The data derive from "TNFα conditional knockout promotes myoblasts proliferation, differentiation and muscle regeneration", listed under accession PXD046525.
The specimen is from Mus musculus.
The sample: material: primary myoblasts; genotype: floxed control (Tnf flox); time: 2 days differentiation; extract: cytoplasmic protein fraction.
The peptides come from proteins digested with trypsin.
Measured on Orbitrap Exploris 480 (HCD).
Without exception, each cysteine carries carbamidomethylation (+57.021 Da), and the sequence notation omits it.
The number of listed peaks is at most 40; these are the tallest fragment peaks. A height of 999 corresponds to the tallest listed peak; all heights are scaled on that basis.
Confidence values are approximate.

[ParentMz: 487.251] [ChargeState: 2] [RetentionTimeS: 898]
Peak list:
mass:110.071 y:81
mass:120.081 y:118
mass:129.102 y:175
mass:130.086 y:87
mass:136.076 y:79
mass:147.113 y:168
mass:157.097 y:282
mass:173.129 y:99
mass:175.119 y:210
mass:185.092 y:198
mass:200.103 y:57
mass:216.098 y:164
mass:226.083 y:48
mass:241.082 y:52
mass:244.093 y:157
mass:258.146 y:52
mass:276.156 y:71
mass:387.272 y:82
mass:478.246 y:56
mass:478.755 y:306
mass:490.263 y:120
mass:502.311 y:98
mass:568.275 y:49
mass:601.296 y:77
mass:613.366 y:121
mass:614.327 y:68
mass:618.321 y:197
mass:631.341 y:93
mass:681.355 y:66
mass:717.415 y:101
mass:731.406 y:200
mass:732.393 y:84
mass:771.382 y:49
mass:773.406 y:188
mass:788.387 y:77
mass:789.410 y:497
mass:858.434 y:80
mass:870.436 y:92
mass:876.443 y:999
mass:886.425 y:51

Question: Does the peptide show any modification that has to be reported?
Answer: No, none.

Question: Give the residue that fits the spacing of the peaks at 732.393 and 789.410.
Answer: That is a gap of 57.017, so it matches glycine (G) (residue mass 57.021).

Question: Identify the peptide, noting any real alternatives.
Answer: PSGTEDIVR, 0.99

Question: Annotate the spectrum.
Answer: a2 (157.10), y1 (175.12), b2 (185.09), y3 (387.27), parent-H2O^2+ (478.25), y5 (631.34), y6 (732.39), y7 (789.41), y8-H2O (858.43), y8 (876.44)

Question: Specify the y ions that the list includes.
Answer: y1, y3, y5, y6, y7 and y8.

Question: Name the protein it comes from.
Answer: Phosphoacetylglucosamine mutase (Pgm3, Q9CYR6), residues 497 to 505.

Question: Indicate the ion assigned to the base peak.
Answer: The peak at m/z 876.443 comes from y8, that is, the last 8 residues (SGTEDIVR), charge 1+.

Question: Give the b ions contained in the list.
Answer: b2.